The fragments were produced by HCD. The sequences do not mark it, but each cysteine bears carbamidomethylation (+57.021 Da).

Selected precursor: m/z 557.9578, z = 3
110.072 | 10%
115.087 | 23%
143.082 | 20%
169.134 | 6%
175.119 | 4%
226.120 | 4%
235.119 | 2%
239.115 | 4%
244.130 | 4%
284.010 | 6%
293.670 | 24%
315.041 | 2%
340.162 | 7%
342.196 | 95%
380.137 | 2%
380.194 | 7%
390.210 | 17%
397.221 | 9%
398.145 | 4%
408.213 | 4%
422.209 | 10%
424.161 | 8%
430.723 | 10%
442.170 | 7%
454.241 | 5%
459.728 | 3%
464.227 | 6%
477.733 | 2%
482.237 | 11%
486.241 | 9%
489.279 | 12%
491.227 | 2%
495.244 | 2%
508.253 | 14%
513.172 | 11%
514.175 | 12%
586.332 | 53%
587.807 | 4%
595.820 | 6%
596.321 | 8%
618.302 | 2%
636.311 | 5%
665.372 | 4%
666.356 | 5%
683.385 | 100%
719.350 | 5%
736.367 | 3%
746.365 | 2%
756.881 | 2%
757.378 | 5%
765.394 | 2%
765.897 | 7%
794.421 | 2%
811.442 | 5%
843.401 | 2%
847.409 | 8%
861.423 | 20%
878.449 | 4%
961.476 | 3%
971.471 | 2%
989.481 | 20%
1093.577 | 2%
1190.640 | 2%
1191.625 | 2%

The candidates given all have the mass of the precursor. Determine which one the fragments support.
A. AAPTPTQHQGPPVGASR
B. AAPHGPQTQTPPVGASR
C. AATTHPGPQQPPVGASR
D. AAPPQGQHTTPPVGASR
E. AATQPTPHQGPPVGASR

Candidate C: AATTHPGPQQPPVGASR. Matched b and y ions by option: 12 for A, 11 for B, 19 for C, 11 for D and 12 for E.

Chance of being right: 0.99
Interpreted peaks:
m/z 683.385: y7
m/z 342.196: y7 2+
m/z 586.332: y6
m/z 293.670: y6 2+
m/z 115.087: a2
m/z 143.082: b2
m/z 989.481: b10
m/z 861.423: b9
m/z 390.210: y4
m/z 508.253: internal PGPQQ
m/z 489.279: y5
m/z 482.237: b5
m/z 110.072: imm. H
m/z 422.209: b9-H2O 2+
m/z 397.221: y8-H2O 2+
m/z 486.241: b10-H2O 2+
m/z 596.321: y12 2+ isotope
m/z 340.162: internal TTH
m/z 380.194: internal PGPQ
m/z 595.820: y12 2+
m/z 464.227: b5-H2O
m/z 811.442: y8
m/z 454.241: a5
m/z 666.356: y7-NH3
m/z 636.311: b7
m/z 665.372: y7-H2O
m/z 239.115: internal TH
m/z 244.130: b3
m/z 175.119: y1
m/z 226.120: b3-H2O
m/z 971.471: b10-H2O
m/z 765.394: y15 2+
m/z 1190.640: y12
m/z 495.244: b10 2+
m/z 756.881: y15-NH3 2+
m/z 794.421: y8-NH3
m/z 235.119: internal HP
m/z 618.302: b7-H2O
m/z 1093.577: y11